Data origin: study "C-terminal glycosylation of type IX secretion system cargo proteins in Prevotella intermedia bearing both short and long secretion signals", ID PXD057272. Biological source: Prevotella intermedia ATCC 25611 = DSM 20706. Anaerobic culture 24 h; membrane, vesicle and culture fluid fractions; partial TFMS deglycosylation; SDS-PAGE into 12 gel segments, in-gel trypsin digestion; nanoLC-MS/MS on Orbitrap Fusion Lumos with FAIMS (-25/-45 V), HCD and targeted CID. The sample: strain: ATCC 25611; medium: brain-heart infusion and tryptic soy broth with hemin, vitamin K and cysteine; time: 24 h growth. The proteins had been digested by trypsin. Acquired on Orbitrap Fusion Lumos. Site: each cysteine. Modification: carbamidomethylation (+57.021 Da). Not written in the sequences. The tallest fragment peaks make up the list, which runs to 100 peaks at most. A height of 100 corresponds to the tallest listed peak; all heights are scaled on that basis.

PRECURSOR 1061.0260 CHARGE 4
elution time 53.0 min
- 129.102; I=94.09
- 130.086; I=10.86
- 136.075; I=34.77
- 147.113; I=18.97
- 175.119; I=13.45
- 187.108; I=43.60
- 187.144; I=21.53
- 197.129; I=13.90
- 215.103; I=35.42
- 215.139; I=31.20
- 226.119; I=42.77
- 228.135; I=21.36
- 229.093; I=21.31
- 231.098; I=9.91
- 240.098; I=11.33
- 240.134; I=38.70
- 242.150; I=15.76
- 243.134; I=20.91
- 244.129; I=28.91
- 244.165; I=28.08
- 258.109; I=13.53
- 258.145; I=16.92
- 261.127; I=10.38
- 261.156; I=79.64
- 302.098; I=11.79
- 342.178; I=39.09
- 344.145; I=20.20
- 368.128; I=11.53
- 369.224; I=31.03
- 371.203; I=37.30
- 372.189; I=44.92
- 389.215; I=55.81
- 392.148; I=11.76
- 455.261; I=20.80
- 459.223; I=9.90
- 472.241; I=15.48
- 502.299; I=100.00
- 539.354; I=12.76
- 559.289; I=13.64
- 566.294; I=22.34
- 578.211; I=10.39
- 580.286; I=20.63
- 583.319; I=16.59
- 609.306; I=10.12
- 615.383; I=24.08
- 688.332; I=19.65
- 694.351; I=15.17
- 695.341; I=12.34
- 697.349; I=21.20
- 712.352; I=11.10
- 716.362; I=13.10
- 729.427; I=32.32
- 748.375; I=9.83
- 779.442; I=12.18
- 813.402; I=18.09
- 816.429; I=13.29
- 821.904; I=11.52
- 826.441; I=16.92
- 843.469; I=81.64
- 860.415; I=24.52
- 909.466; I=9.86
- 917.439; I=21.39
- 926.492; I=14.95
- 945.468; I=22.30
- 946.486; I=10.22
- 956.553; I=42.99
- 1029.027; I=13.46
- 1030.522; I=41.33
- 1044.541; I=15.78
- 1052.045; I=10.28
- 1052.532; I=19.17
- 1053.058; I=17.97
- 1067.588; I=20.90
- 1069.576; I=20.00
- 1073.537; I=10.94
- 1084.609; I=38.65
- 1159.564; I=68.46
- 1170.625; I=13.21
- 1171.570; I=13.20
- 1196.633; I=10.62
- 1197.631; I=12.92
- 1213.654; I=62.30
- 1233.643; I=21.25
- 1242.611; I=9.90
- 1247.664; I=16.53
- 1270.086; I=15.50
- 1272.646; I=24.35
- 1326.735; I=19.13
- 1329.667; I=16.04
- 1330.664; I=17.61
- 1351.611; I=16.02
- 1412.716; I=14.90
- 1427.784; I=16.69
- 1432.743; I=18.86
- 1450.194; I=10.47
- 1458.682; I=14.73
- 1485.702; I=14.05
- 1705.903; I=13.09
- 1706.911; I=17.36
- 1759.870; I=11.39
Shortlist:
1. DVEKPQYGLELGTTEVDEDSKM(ox)GYLTIEQINNILQNK: secure
Modifications: oxidation on M22; Chemical formula: C183H294N46O67S; Monoisotopic mass: 4240.0733 Da; Share of listed intensity explained: 74%; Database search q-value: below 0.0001; Measured neutral mass: 4240.075 Da
Ion assignments:
502.299 → y(4)+
129.102 → y(1)-H2O+
843.469 → y(7)+
261.156 → y(2)+
1159.564 → b(10)+
1213.654 → y(10)+
389.215 → y(3)+
372.189 → y(3)-NH3+
187.108 → a(2)+
956.553 → y(8)+
226.119 → int PQ
1030.522 → b(9)+
342.178 → int INN
240.134 → int EK-H2O
1084.609 → y(9)+
371.203 → y(3)-H2O+
215.103 → b(2)+
136.075 → immonium Y
729.427 → y(6)+
215.139 → int LT
244.129 → y(2)-NH3+
860.415 → b(7)+
1272.646 → b(11)+
615.383 → y(5)+
187.144 → int LT-CO
917.439 → b(8)+
228.135 → int IN
229.093 → int NN
697.349 → b(6)+
243.134 → int LE
1067.588 → y(9)-NH3+
455.261 → int INNI
580.286 → b(10)++
344.145 → b(3)+
688.332 → int PQYGLE
1326.735 → y(11)+
147.113 → y(1)+
1053.058 → y(18)-H2O++
1330.664 → b(12)+ isotope
258.145 → int EK
826.441 → y(7)-NH3+
1427.784 → y(12)+
1329.667 → b(12)+
242.150 → int QI
472.241 → b(4)+
1412.716 → b(13)-H2O+
197.129 → int LT-H2O
559.289 → int PQYGL
258.109 → int EQ
1171.570 → b(31)+++
1197.631 → y(10)-NH3+ isotope
368.128 → int M(ox)GY
821.904 → b(15)-H2O++
1759.870 → b(16)+
240.098 → int EQ-H2O
130.086 → y(1)-NH3+
1196.633 → y(10)-NH3+
231.098 → int TE
459.223 → b(8)++